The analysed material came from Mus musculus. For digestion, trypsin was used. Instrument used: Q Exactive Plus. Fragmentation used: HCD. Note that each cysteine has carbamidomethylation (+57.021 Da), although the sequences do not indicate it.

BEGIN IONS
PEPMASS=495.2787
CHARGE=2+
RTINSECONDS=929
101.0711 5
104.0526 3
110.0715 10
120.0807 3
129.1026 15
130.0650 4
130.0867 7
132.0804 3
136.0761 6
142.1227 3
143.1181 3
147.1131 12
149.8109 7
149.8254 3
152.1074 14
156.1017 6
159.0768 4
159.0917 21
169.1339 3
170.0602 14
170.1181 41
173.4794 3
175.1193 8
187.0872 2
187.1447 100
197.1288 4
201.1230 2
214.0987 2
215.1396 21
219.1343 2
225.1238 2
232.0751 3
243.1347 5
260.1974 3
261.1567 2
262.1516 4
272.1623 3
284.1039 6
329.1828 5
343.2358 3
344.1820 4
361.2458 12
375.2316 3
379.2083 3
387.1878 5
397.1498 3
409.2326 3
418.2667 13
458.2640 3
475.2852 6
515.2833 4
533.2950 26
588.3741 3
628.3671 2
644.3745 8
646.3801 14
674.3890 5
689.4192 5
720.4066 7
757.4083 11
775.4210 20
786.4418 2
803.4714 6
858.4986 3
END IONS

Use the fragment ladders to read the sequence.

With a charge of 2+, the precursor at m/z 495.2787 amounts to 988.543 Da as a neutral molecule.

Here is the y series, read from the C-terminus and starting from water plus a proton (19.018):
y1 147.1131: +128.0953 = K
y 361.2458: +214.1327 = maybe L/I + T; order not shown
y 418.2667: +57.0209 = G
y 533.2950: +115.0283 = D
y 646.3801: +113.0851 = L/I
y 775.4210: +129.0409 = E
Intact peptide (MH+) less the final y ion: 214.13 = maybe L/I + T; order not shown

For the b series, read from the N-terminus and start from a proton (1.007):
b2 215.1396: +214.1323 = maybe L/I + T; order not shown
b3 344.1820: +129.0424 = E

From these steps alone: (214.1323 Da)ELDG(214.1327 Da)K. Any L could be I.

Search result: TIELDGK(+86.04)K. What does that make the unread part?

214.1323 Da is TI, whose residues add up to 214.132.
214.1327 Da is K(+86.04), whose residues add up to 214.132.
Its calculated mass is 988.544 Da, and the precursor gives 988.543.

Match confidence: 0.90
Identified fragments: {"147.1131": "y1", "361.2458": "y2", "418.2667": "y3", "533.2950": "y4", "646.3801": "y5", "775.4210": "y6", "215.1396": "b2", "344.1820": "b3", "129.1026": "y1-H2O", "130.0867": "y1-NH3", "343.2358": "y2-H2O", "515.2833": "y4-H2O", "628.3671": "y5-H2O", "757.4083": "y6-H2O", "379.2083": "y6-H2O++", "197.1288": "b2-H2O", "187.1447": "a2", "225.1238": "int(IE-H2O)", "243.1347": "int(IE)", "272.1623": "int(GK(+86.04))", "387.1878": "int(DGK(+86.04))"}